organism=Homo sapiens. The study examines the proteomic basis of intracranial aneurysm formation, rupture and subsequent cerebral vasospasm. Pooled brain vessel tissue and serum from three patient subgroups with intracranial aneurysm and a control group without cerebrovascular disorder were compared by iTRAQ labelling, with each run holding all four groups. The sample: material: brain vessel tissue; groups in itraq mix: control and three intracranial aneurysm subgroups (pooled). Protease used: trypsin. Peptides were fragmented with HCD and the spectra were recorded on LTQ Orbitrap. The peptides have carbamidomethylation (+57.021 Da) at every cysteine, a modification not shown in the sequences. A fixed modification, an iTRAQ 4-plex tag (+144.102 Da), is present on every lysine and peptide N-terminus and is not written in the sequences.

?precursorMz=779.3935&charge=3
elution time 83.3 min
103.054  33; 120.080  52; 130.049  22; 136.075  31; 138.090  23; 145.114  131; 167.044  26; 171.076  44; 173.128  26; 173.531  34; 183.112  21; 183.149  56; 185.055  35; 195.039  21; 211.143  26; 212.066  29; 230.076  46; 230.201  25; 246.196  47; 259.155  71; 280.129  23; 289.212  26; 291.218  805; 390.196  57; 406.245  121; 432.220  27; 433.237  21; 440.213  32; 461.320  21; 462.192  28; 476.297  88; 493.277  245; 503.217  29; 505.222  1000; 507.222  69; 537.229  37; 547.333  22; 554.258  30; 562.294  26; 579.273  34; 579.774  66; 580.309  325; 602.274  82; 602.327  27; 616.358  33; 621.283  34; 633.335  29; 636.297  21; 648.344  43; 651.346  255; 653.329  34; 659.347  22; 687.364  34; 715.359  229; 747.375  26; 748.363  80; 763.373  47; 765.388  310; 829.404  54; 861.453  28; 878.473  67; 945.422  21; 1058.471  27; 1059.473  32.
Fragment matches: 291.218 y1 +K; 406.245 y2 +D; 493.277 y3 +S; 580.309 y4 +S; 651.346 y5 +A; 765.388 y6 +N; 878.473 y7 +L; 259.155 b1 +N; 390.196 b2 +M; 505.222 b3 +D; 602.274 b4 +P; 715.359 b5 +L; 829.404 b6 +N; 1058.471 b8 +DN; 562.294 y4-H2O; 633.335 y5-H2O; 747.375 y6-H2O; 748.363 y6-NH3; 861.453 y7-NH3; 687.364 a5; 183.149 internal PL-CO; 211.143 internal PL; 230.076 internal ND; 440.213 internal DPLN; 554.258 internal PLNDN; 653.329 internal PLNDNV; 1059.473 b8 M+1
Top hit: NMDPLNDNVTSLLNASSDK - 0.99
PTMs: only the fixed ones
Error: +0.7 ppm
Intensity explained: 76%
Backbone bonds with an ion: 14 of 18
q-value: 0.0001
Source protein: Myosin-11 (MYH11, P35749)
Protein's organism: Homo sapiens
Neutral mass: 2335.159 Da